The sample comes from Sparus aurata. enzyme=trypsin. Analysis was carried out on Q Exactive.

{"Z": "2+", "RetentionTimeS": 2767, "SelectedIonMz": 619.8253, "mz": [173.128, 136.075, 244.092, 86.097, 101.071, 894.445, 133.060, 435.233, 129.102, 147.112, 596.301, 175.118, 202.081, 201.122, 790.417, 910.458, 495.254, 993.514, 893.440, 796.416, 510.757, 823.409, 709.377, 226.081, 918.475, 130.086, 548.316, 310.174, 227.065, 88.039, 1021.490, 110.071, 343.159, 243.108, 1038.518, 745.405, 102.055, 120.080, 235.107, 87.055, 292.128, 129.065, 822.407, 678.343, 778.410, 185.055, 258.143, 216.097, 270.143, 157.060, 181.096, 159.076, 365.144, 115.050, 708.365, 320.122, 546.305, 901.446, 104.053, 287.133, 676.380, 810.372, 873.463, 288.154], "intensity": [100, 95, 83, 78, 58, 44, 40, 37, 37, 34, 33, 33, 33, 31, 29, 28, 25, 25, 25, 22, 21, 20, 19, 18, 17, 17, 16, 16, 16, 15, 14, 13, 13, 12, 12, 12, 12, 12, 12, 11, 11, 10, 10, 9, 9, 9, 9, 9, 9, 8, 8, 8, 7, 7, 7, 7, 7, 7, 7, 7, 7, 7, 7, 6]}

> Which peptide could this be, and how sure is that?
SLQNSLTGQYK
Estimated probability: 99%

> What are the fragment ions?
imm. L/I at 86.097, imm. N at 87.055, imm. Q at 101.071, y1-H2O at 129.102, y1-NH3 at 130.086, imm. Y at 136.075, y1 at 147.112, int. TG at 159.076, a2 at 173.128, b2 at 201.122, int. NS at 202.081, int. QN at 243.108, int. TGQ at 287.133, int. QY at 292.128, y2 at 310.174, y4 at 495.254, y9-H2O++ at 510.757, y5 at 596.301, y7-H2O at 778.410, y7 at 796.416, y8-NH3 at 893.440, y8 at 910.458, y9-NH3 at 1021.490, y9 at 1038.518

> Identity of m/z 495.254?
It is y4 at m/z 495.254: the last 4 residues (GQYK), charge 1+.

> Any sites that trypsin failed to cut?
No site was missed.

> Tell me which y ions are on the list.
y1, y2, y4, y5, y7, y8 and y9.

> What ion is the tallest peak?
m/z 173.128 is a2: the first 2 residues (SL), charge 1+, minus CO.